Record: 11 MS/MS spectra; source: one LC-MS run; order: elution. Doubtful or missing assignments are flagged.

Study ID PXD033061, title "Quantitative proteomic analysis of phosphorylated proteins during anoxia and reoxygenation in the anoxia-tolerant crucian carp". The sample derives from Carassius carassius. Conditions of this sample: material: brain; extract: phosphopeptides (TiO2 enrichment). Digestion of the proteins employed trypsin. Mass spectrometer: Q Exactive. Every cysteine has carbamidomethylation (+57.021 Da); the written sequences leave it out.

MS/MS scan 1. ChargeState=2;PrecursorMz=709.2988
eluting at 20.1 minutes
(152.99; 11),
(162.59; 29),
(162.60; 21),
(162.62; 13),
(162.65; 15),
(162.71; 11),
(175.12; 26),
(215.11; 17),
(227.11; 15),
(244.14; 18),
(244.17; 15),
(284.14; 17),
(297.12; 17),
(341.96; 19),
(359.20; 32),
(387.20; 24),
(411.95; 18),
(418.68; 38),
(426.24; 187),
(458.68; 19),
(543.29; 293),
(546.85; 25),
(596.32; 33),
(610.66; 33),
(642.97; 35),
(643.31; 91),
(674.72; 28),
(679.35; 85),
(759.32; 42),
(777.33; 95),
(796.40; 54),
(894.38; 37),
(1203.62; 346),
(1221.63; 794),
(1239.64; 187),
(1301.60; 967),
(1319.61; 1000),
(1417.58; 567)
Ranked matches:
* SRIS[Phospho]PSS[Phospho]PSPSR (prob. 0.80)
* SRIS[Phospho]PS[Phospho]SPSPSR (prob. 0.10)
Fragment matches (first sequence): 175.12 (y1); 227.11 (b2-17); 244.14 (b2); 359.20 (y3); 426.24 (b4-98); 543.29 (y5); 777.33 (b7-98); 796.40 (y8-98); 894.38 (y8)

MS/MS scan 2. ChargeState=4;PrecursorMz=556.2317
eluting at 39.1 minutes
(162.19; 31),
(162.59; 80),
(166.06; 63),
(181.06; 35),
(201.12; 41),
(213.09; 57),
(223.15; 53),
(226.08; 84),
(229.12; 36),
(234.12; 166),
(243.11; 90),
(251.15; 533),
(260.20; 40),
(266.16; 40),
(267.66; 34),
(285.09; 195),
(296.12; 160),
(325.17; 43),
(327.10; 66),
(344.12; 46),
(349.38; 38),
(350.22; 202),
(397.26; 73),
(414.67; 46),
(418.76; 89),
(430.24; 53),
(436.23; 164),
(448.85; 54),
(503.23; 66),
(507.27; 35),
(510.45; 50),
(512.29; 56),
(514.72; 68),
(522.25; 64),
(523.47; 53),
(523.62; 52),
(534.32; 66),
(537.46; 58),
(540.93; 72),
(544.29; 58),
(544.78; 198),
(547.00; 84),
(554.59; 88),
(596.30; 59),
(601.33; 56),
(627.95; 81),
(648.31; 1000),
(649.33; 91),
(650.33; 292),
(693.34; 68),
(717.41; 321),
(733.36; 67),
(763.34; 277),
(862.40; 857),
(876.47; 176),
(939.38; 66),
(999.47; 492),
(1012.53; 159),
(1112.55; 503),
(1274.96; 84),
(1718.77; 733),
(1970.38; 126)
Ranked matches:
* NQYGS[Phospho]SHS[Phospho]LPDVQDHHIK (prob. 0.30)
* NQYGS[Phospho]S[Phospho]HSLPDVQDHHIK (prob. 0.25)
* NQYGSS[Phospho]HS[Phospho]LPDVQDHHIK (prob. 0.25)
* NQY[Phospho]GSSHS[Phospho]LPDVQDHHIK (prob. 0.05)
Fragment matches (first sequence): 226.08 (b2-17); 243.11 (b2); 260.20 (y2); 267.66 (y4^2+); 325.17 (y5^2+); 397.26 (y3); 534.32 (y4); 544.78 (y9^2+); 601.33 (y10^2+); 649.33 (y5); 876.47 (y7); 1718.77 (y15-98)
Apparently also in the isolation window: LHVDPDNFR/2 at m/z 556.78, with 251.15 (b2); 350.22 (b3); 436.23 (y3); 648.31 (y5); 763.34 (y6); 862.40 (y7); 999.47 (y8)

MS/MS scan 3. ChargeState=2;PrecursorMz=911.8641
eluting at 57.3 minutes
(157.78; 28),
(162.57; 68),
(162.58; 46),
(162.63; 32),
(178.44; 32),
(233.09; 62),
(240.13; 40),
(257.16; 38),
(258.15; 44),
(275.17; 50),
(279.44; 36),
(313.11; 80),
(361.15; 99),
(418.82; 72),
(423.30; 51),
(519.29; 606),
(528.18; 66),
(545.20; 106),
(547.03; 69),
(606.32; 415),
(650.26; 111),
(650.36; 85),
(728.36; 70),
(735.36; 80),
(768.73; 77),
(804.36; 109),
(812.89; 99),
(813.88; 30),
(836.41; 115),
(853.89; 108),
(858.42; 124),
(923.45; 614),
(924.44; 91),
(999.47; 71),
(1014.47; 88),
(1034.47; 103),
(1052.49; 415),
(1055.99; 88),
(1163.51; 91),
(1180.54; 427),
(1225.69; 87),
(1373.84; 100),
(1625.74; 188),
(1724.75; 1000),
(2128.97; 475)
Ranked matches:
* TMS[Phospho]NEQESTESPFQK (prob. 0.95)
Intensity explained: 46%; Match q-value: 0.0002
Fragment matches: 233.09 (b2); 257.16 (y2-18); 258.15 (y2-17); 275.17 (y2); 519.29 (y4); 545.20 (b5-98); 606.32 (y5); 735.36 (y6); 836.41 (y7); 923.45 (y8); 1034.47 (y9-18); 1052.49 (y9); 1163.51 (y10-17); 1180.54 (y10)

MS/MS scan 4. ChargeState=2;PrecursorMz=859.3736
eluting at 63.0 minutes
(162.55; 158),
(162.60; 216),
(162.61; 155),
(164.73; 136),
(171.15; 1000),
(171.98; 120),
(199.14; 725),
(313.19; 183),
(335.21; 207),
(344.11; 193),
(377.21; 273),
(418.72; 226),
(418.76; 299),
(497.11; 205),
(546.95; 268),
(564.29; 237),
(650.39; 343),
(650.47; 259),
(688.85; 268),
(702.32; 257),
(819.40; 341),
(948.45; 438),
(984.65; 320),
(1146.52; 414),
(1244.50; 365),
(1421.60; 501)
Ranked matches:
* VVSSTS[Phospho]EEEEALTEK (prob. 0.75)
* VVSS[Phospho]TSEEEEALTEK (prob. 0.05)
* VVSST[Phospho]SEEEEALTEK (prob. 0.05)
Fragment matches (first sequence): 171.15 (a2); 199.14 (b2); 377.21 (y3); 819.40 (y7); 948.45 (y8); 1146.52 (y10-98); 1244.50 (y10); 1421.60 (y13-98)

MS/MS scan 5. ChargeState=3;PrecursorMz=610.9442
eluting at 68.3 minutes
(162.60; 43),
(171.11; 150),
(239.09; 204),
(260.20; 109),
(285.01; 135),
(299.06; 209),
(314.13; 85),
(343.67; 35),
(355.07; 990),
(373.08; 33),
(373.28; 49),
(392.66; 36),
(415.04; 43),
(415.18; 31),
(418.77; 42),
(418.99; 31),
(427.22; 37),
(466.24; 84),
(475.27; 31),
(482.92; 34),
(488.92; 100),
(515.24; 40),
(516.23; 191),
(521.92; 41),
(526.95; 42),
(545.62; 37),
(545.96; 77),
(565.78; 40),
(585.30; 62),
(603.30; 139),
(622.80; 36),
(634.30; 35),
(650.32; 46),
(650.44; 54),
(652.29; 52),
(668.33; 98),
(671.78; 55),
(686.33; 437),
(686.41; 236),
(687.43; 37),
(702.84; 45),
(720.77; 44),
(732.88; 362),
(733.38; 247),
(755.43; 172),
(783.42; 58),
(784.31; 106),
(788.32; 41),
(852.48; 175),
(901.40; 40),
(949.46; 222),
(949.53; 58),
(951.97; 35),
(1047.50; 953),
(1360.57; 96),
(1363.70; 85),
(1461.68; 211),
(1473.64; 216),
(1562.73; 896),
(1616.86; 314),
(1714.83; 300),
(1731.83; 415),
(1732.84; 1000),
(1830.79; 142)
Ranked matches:
* GLTGHHT[Phospho]PPS[Phospho]PSELIK (prob. 0.98)
Intensity explained: 40%; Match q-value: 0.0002
Fragment matches: 171.11 (b2); 260.20 (y2); 314.13 (int. PSE); 343.67 (b7-98^2+); 373.28 (y3); 392.66 (b7^2+); 427.22 (int. PSEL); 466.24 (b5); 475.27 (y9-98^2+); 565.78 (y10-98^2+); 603.30 (b6); 634.30 (y11-98^2+); 686.33 (b7-98); 702.84 (y12-98^2+); 720.77 (b13-18^2+); 755.43 (y7-98); 784.31 (b7); 852.48 (y8-98); 949.53 (y9-98); 1047.50 (y9); 1360.57 (b13-98); 1461.68 (y13-98); 1473.64 (b14-98); 1562.73 (y14-98)

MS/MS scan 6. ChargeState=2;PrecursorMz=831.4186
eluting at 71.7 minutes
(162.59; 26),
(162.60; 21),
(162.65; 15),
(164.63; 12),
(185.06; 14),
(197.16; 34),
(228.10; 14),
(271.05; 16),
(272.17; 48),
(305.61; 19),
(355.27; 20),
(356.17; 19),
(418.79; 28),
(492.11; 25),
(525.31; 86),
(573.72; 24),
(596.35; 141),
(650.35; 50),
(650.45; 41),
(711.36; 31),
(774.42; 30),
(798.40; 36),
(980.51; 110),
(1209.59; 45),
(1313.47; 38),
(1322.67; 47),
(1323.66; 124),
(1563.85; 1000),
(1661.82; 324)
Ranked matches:
* KILNDLS[Phospho]SDAPGVPR (prob. 0.85)
* KILNDLSS[Phospho]DAPGVPR (prob. 0.10)
Intensity explained: 35%; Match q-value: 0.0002
Fragment matches (first sequence): 272.17 (y2); 355.27 (b3); 525.31 (y5); 596.35 (y6); 798.40 (y8); 980.51 (y10-98); 1209.59 (y12-98); 1322.67 (y13-98); 1661.82 (prec)

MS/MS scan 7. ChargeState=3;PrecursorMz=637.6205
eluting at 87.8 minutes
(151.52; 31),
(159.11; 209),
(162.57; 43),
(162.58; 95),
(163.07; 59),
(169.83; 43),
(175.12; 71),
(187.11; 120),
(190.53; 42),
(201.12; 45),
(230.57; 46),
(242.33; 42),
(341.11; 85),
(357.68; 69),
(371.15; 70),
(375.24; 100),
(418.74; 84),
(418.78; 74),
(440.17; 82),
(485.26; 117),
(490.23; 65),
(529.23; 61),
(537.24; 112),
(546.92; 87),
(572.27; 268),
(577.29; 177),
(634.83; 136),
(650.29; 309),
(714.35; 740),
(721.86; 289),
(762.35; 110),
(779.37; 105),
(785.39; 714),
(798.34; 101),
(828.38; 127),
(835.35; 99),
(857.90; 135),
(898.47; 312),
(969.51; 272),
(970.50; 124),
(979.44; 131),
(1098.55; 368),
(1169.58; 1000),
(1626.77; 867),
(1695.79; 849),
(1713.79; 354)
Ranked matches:
* VSS[Phospho]DSSVAEALAHSDSLR (prob. 0.90)
* VS[Phospho]SDSSVAEALAHSDSLR (prob. 0.05)
Intensity explained: 65%; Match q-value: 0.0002
Fragment matches (first sequence): 159.11 (a2); 175.12 (y1); 187.11 (b2); 201.12 (int. SL); 357.68 (y6^2+); 371.15 (b4-98); 375.24 (y3); 485.26 (y9^2+); 577.29 (y5); 634.83 (y12^2+); 714.35 (y6); 721.86 (y14^2+); 779.37 (y15^2+); 785.39 (y7); 898.47 (y8); 969.51 (y9); 1098.55 (y10); 1169.58 (y11); 1626.77 (y16-98); 1713.79 (y17-98)

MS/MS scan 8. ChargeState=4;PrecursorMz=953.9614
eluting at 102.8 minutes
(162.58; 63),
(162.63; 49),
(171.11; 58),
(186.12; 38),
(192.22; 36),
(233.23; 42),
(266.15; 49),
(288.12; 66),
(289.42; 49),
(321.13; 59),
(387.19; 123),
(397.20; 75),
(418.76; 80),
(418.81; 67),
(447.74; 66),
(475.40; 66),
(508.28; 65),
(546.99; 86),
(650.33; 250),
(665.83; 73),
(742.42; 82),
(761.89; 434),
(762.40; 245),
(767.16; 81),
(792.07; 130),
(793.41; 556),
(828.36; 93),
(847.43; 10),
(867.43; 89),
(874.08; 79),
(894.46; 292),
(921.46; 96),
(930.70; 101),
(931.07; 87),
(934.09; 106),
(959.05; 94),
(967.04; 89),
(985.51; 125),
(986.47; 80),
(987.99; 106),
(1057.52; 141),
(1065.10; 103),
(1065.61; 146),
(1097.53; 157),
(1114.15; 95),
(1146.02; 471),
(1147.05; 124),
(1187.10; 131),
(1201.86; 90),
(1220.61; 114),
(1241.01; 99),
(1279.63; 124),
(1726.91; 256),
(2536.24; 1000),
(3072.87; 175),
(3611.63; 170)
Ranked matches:
* STTGIQFHLPSS[Phospho]GSVDRPSQQPPAVTYTPSTPTYK (prob. 0.15)
* STTGIQFHLPSSGS[Phospho]VDRPSQQPPAVTYTPSTPTYK (prob. 0.15)
* STTGIQFHLPS[Phospho]SGSVDRPSQQPPAVTYTPSTPTYK (prob. 0.15)
* STTGIQFHLPSSGSVDRPS[Phospho]QQPPAVTYTPSTPTYK (prob. 0.15)
Fragment matches (first sequence): 266.15 (int. PPA); 387.19 (int. TPST); 397.20 (y7^2+); 508.28 (y4); 761.89 (y14^2+); 793.41 (y7); 894.46 (y8); 985.51 (b9); 1057.52 (y9); 1146.02 (b21^2+)

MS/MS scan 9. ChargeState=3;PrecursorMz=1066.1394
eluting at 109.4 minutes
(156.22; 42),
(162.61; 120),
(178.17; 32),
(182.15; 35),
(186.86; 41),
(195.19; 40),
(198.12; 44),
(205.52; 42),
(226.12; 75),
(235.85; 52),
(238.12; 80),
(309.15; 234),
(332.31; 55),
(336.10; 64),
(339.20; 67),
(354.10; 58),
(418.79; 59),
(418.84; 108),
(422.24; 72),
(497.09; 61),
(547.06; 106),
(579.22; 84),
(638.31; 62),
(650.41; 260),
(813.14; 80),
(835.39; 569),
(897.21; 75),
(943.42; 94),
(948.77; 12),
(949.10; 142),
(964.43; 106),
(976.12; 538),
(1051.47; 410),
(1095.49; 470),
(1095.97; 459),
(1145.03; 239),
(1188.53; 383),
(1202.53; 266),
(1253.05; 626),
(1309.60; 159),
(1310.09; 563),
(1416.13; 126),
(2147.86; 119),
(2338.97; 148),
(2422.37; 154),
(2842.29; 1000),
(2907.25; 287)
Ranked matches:
* ATT[Phospho]PQLTDVSEDLDQQSVHSEPEEAFSR (prob. 0.70)
* AT[Phospho]TPQLTDVSEDLDQQSVHSEPEEAFSR (prob. 0.20)
Fragment matches (first sequence): 198.12 (int. PQ-28); 226.12 (int. PQ); 336.10 (b3-18); 339.20 (int. PQL); 354.10 (b3); 579.22 (b5); 835.39 (y7); 964.43 (y8); 1051.47 (y9); 1095.49 (y19^2+); 1145.03 (y20^2+); 1188.53 (y10); 1202.53 (y21^2+); 1253.05 (y22^2+); 1309.60 (y23^2+); 1310.09 (b24-98^2+)

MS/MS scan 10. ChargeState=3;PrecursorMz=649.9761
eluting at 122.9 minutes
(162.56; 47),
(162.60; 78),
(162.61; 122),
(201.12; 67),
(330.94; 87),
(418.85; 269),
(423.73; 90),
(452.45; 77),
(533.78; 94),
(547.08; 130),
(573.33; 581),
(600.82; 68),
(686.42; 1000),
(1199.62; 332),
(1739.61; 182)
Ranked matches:
* SIS[Phospho]KDSLAS[Phospho]NVISITPR (prob. 0.25)
* SIS[Phospho]KDS[Phospho]LASNVISITPR (prob. 0.25)
* SISKDS[Phospho]LAS[Phospho]NVISITPR (prob. 0.25)
Fragment matches (first sequence): 201.12 (b2); 533.78 (y9^2+); 573.33 (y5); 686.42 (y6)

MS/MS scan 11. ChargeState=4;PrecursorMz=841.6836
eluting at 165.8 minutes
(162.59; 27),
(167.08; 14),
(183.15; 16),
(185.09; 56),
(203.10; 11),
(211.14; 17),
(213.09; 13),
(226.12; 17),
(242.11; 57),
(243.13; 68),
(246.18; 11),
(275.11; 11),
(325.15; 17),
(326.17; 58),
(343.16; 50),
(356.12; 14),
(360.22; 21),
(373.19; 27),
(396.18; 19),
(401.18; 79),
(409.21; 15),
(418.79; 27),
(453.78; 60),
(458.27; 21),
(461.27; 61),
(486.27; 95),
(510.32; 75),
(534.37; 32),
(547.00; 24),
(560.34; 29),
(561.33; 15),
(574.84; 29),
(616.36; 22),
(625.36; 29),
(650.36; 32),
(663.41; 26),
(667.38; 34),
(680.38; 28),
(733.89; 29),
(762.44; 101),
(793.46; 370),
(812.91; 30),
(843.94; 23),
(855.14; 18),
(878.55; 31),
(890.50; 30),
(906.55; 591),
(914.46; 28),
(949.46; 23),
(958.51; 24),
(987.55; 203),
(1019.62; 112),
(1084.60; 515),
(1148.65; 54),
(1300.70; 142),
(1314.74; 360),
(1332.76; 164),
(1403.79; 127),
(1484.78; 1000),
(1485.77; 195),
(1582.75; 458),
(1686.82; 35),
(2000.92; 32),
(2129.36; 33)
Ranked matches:
* LPQFPPLILETTASATTPSFS[Phospho]PPQTTVTNVK (prob. 0.90)
* LPQFPPLILETTASATTPS[Phospho]FSPPQTTVTNVK (prob. 0.10)
Intensity explained: 74%
Fragment matches (first sequence): 167.08 (int. PS-18); 183.15 (a2); 185.09 (int. PS); 203.10 (int. TT); 211.14 (b2); 226.12 (int. PQ); 243.13 (int. LE); 246.18 (y2); 360.22 (y3); 373.19 (int. PQF); 458.27 (a4); 461.27 (y4); 486.27 (b4); 534.37 (int. PPLIL); 560.34 (y5); 663.41 (int. PPLILE); 680.38 (b6); 762.44 (y7); 793.46 (b7); 843.94 (y16-98^2+); 878.55 (a8); 890.50 (y8); 906.55 (b8); 987.55 (y9); 1019.62 (b9); 1084.60 (y10); 1300.70 (y12-98); 1332.76 (b12-18); 1403.79 (b13-18); 1484.78 (y14-98); 1582.75 (y14)